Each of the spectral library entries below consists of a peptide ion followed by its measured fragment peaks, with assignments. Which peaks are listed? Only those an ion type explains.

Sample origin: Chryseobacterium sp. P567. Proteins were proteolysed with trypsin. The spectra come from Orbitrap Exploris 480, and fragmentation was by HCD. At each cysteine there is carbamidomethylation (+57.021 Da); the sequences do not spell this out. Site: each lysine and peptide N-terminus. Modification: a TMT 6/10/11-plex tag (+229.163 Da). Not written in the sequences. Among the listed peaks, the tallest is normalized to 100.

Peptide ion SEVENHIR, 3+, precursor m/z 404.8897
110.071 42 H immonium
112.087 2 R-NH3 immonium
158.092 2 y1-NH3
175.119 33 y1
213.134 24 y3++
223.155 3 int HI-CO
230.170 7 tag ion
251.150 3 int HI
252.109 6 int NH
261.642 8 y4-NH3++
270.156 7 y4++
271.176 4 y2-NH3
288.203 32 y2
317.202 18 b1
325.672 4 y5-H2O++
326.163 3 y5-NH3++
363.141 3 int ENH-H2O
365.193 2 int NHI
381.151 2 int ENH
398.885 4 prec-H2O+++
399.214 22 prec-NH3+++
408.235 4 y3-NH3
418.250 21 a2
425.262 23 y3
428.234 4 b2-H2O
446.244 100 b2
517.318 13 a3
522.278 11 y4-NH3
527.303 2 b3-H2O
539.304 31 y4
545.312 38 b3
646.360 6 a4
650.336 8 y5-H2O
651.321 15 y5-NH3
668.346 19 y5
674.355 24 b4
750.388 2 y6-NH3
760.402 3 a5
767.415 3 y6
788.397 12 b5
Reliability: almost certain

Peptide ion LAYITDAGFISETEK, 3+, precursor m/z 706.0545
120.081 100 F immonium
136.076 3 Y immonium
187.071 3 int DA
189.087 4 int TD-CO
199.071 3 int TD-H2O
201.123 3 int IS
217.082 11 int TD
230.170 22 tag ion
244.093 3 int DAG
315.259 3 a1
343.254 8 b1
376.276 32 y1
414.292 12 b2
487.309 3 y2-H2O
505.318 23 y2
541.795 10 y7++
549.360 3 a3
577.355 39 b3
588.355 3 y3-H2O
606.366 37 y3
662.444 3 a4
690.439 30 b4
717.399 5 y4-H2O
735.408 17 y4
773.476 3 b5-H2O
791.486 9 b5
804.429 10 y5-H2O
822.439 53 y5
906.512 30 b6
917.511 3 y6-H2O
935.524 11 y6
977.550 13 b7
1034.571 56 b8
1082.586 3 y7
1153.645 8 a9
1181.640 14 b9
Reliability: almost certain

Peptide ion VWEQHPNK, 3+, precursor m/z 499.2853
110.071 100 H immonium
159.092 2 W immonium
212.103 3 int PN
230.170 22 tag ion
235.119 1 int HP
285.675 4 y3-NH3++
294.189 23 y3++
301.243 5 a1
316.129 1 int WE
329.238 16 b1
362.719 4 y4++
376.276 20 y1
418.235 2 y5-NH3++
446.237 1 b5-H2O++
455.242 4 b5++
473.291 6 y2-NH3
487.323 1 a2
490.318 34 y2
493.611 2 prec-NH3+++
515.317 12 b2
560.792 1 b7++
569.360 2 y3-H2O
570.345 2 y3-NH3
584.308 1 y7++
587.371 83 y3
616.365 7 a3
644.360 41 b3
706.419 1 y4-H2O
724.431 2 y4
744.423 14 a4
754.408 1 b4-H2O
772.418 57 b4
881.481 6 a5
909.476 7 b5
Reliability: almost certain

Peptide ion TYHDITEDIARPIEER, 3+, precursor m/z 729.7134
110.071 27 H immonium
112.087 11 R-NH3 immonium
136.076 6 Y immonium
158.092 8 y1-NH3
175.119 80 y1
230.170 30 tag ion
253.093 10 int HD
303.223 10 a1
304.161 100 y2
316.174 16 b3++
331.218 26 b1
346.124 7 int TED
373.687 82 b4++
430.229 12 b5++
466.285 8 a2
471.747 16 b6-H2O++
480.753 6 b6++
492.285 82 y8++
494.281 29 b2
545.275 6 b7++
549.798 16 y9++
602.787 42 b8++
603.346 6 a3
631.340 16 b3
643.340 54 y5
721.385 42 y12++
723.709 9 prec-H2O+++
724.041 14 prec-NH3+++
746.366 61 b4
772.897 11 b11++
778.898 13 y13++
782.410 8 y6-NH3
847.427 16 y14++
853.450 21 y7-NH3
859.448 10 b5
942.487 36 b14++
966.535 10 y8-NH3
983.563 10 y8
1007.002 23 b15++
1081.561 11 y9-NH3
1089.541 6 b7
1204.567 29 b8
1210.607 8 y10-NH3
1311.653 11 y11-NH3
Reliability: almost certain